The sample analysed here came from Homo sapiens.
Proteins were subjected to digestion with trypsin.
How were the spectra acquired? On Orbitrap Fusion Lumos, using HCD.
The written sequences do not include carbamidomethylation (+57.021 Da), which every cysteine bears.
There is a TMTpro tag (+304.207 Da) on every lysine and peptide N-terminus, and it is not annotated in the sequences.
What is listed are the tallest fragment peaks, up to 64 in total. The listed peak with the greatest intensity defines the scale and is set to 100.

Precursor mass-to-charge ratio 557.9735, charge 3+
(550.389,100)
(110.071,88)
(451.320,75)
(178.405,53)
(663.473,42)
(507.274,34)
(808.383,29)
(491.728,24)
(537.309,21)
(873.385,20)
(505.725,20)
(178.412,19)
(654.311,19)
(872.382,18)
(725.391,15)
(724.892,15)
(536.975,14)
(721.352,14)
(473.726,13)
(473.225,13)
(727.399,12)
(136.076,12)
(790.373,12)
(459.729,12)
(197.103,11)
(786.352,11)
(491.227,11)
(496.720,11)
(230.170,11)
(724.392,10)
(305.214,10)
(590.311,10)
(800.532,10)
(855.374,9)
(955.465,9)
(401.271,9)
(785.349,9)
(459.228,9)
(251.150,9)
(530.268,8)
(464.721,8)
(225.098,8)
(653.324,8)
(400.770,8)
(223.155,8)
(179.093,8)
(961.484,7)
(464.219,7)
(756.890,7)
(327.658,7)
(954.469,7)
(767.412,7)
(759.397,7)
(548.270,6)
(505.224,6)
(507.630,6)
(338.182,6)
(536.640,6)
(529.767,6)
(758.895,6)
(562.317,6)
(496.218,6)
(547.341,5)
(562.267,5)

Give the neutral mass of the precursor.
It comes to 1670.899 Da, via (m/z − 1.00728) × 3.

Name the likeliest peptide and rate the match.
SDM(+15.99)MSHLVK, probability 99%

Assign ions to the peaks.
* 110.071 = Imm-H
* 197.103 = int(SH-CO)
* 223.155 = int(HL-CO)
* 225.098 = int(SH)
* 251.150 = int(HL)
* 305.214 = intact tag
* 338.182 = int(SHL)
* 400.770 = y4^2+
* 451.320 = y1
* 496.218 = b6-H2O^2+
* 505.224 = b6^2+
* 507.274 = b2
* 536.640 = precursor-CH4SO^3+
* 550.389 = y2
* 590.311 = b3-CH4SO
* 654.311 = b3
* 663.473 = y3
* 721.352 = b4-CH4SO
* 785.349 = b4
* 800.532 = y4
* 808.383 = b5-CH4SO
* 872.382 = b5
* 873.385 = b5 iso1